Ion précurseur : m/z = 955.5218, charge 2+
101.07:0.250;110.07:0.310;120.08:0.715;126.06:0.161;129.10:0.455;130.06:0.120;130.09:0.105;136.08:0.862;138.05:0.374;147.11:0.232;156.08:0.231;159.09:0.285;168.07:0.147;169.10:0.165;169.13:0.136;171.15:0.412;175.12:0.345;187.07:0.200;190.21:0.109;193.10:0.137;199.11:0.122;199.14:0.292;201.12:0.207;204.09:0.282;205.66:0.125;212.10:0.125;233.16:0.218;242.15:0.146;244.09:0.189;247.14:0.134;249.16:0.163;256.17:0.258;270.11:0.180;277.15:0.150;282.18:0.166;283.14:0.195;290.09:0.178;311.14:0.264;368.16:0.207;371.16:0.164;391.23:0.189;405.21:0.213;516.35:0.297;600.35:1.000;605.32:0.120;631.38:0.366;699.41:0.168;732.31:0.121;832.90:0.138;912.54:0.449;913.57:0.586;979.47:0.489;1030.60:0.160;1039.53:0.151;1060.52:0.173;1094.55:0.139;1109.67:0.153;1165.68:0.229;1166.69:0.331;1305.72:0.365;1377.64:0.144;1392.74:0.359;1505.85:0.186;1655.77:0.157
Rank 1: YLQLSTSSFALVPSLQR (prob. 99%)
PTMs: none | Elemental formula: C87H140N22O26 | Theoretical neutral mass: 1909.0309 Da | Bonds covered: 8 of 16 | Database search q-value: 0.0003 | Source protein: Toll-like receptor 3 (Tlr3, Q99MB1) | Residues: 469-485 | Precursor neutral mass: 1909.029 Da
Assigned peaks:
101.07:0.250 = immonium Q;110.07:0.310 = none;120.08:0.715 = immonium F;126.06:0.161 = none;129.10:0.455 = none;130.06:0.120 = none;130.09:0.105 = none;136.08:0.862 = immonium Y;138.05:0.374 = none;147.11:0.232 = none;156.08:0.231 = none;159.09:0.285 = none;168.07:0.147 = none;169.10:0.165 = none;169.13:0.136 = none;171.15:0.412 = none;175.12:0.345 = y1;187.07:0.200 = none;190.21:0.109 = none;193.10:0.137 = none;199.11:0.122 = none;199.14:0.292 = none;201.12:0.207 = none;204.09:0.282 = none;205.66:0.125 = none;212.10:0.125 = none;233.16:0.218 = none;242.15:0.146 = none;244.09:0.189 = none;247.14:0.134 = none;249.16:0.163 = a2;256.17:0.258 = none;270.11:0.180 = none;277.15:0.150 = b2;282.18:0.166 = none;283.14:0.195 = none;290.09:0.178 = none;311.14:0.264 = none;368.16:0.207 = none;371.16:0.164 = none;391.23:0.189 = none;405.21:0.213 = b3;516.35:0.297 = none;600.35:1.000 = y5;605.32:0.120 = b5;631.38:0.366 = none;699.41:0.168 = y6;732.31:0.121 = none;832.90:0.138 = none;912.54:0.449 = none;913.57:0.586 = none;979.47:0.489 = none;1030.60:0.160 = y9;1039.53:0.151 = none;1060.52:0.173 = none;1094.55:0.139 = none;1109.67:0.153 = none;1165.68:0.229 = none;1166.69:0.331 = none;1305.72:0.365 = y12;1377.64:0.144 = none;1392.74:0.359 = y13;1505.85:0.186 = none;1655.77:0.157 = none

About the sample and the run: The analysed material came from Mus musculus. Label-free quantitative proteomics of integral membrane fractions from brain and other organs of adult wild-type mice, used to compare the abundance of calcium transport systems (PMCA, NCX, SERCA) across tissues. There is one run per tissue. Conditions of this sample: genotype: wild type; material: spleen; extract: integral membrane fraction (carbonate-extracted); time: adult. Digestion of the proteins employed trypsin.